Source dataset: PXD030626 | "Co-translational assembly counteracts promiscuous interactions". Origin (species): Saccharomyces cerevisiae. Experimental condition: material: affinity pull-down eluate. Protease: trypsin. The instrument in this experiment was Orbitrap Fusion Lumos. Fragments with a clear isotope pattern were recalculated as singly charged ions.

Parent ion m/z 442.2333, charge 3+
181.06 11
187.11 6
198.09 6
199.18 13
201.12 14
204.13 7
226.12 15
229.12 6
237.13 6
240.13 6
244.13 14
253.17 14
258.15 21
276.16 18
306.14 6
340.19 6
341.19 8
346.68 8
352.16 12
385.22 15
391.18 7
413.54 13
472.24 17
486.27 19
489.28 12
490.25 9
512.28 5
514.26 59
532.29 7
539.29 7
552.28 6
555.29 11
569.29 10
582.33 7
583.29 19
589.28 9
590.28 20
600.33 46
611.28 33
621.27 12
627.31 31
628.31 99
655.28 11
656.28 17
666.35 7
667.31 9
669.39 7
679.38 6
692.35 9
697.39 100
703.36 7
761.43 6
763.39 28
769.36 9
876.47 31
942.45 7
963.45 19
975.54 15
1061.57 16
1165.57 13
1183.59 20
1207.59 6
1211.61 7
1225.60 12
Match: not identified
Neutral mass: 1323.678 Da